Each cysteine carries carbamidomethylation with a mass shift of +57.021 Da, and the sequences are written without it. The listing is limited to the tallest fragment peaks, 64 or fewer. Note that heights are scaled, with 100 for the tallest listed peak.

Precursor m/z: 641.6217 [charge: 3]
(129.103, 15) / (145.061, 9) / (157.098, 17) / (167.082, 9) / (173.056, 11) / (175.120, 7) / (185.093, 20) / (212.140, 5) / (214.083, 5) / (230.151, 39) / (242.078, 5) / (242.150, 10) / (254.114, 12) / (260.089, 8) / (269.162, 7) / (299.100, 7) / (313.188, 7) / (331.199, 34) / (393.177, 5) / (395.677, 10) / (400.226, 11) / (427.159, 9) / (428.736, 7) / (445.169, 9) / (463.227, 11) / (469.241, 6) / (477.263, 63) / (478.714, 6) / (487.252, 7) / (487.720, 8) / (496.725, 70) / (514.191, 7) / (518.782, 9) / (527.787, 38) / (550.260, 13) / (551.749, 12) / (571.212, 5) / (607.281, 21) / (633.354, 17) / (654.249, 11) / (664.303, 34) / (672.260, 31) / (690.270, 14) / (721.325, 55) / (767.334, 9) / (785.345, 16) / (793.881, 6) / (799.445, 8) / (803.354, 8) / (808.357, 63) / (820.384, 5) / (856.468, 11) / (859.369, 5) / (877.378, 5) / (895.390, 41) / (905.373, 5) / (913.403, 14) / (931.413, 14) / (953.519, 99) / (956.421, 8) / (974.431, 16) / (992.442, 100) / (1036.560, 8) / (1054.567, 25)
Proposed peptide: DGSGGASGTLQPSSGGGSSNSR
Estimated probability: 99%
Molecular formula: C72H119N27O35; Monoisotopic mass: 1921.8362 Da; Share of listed intensity explained: 58%; Backbone bonds with an ion: 14 of 21; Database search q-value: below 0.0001; Protein: Cyclin-dependent kinase 12 (CDK12, Q9NYV4); Position in protein: 12-33; Organism: Homo sapiens; Residues the ladder does not order: D1-G2, G4-A6, S7-T9, S19-S21
Peaks accounted for: y11 at 992.442 | y11^2+ at 496.725 | y9 at 808.357 | y8 at 721.325 | y10 at 895.390 | y7 at 664.303 | b9-18 at 672.260 | y6 at 607.281 | int(PS) at 185.093 | int(PS-28) at 157.098 | y11-18 at 974.431 | b10-18 at 785.345 | b11 at 931.413 | b9 at 690.270 | b11-18 at 913.403 | y5 at 550.260 | y12-18^2+ at 551.749 | b2 at 173.056 | y4 at 463.227 | int(LQ) at 242.150 | y9-18^2+ at 395.677 | b6-18 at 427.159 | b6 at 445.169 | a2 at 145.061 | int(PS-18) at 167.082 | y11-18^2+ at 487.720 | b10 at 803.354 | b3 at 260.089 | b4-18 at 299.100 | y1 at 175.120 | b7-18 at 514.191 | y10-18 at 877.378 | b3-18 at 242.078 | b8-18 at 571.212

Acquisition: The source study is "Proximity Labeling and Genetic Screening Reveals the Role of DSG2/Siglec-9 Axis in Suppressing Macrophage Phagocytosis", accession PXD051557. The analysed material came from Homo sapiens. Protease: trypsin. Which instrument and fragmentation? Q Exactive and HCD.